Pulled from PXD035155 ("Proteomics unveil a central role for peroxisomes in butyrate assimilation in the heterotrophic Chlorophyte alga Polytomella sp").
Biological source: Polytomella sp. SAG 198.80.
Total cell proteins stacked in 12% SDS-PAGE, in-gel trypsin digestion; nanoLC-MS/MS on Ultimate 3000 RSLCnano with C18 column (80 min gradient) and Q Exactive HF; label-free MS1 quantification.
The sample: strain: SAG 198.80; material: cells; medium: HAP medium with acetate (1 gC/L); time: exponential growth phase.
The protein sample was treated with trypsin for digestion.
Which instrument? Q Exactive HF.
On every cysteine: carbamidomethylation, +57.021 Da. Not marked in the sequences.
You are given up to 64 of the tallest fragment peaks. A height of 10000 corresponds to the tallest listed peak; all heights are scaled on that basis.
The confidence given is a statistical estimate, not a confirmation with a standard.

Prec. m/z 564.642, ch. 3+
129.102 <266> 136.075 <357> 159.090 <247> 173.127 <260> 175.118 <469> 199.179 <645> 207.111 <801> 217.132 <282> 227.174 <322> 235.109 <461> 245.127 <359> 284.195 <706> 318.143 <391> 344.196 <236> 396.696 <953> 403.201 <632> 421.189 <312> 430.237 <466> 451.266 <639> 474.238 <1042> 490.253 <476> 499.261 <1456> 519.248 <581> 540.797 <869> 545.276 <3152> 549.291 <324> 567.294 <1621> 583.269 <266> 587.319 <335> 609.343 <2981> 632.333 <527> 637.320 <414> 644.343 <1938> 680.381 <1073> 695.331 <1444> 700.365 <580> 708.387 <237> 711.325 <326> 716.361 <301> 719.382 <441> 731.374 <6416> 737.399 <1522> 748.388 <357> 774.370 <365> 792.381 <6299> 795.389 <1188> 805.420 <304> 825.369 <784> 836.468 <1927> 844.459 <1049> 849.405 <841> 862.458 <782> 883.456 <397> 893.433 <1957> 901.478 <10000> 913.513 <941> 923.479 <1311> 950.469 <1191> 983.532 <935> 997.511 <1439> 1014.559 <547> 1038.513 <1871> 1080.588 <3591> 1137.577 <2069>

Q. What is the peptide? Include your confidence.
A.
- LAQEGLPFVQPHVTR, probability 99%

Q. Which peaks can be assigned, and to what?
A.
y1 175.12
y9²⁺ 540.80
y5 609.34
b13-NH3²⁺ 700.37
y6 737.40
y7 836.47
y8 983.53
y9 1080.59

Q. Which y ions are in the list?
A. y1, y5, y6, y7, y8 and y9.

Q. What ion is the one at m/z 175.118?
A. The peak at m/z 175.118 is the ion y1, which here means the last residue (R), charge 1+.

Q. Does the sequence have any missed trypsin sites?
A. No.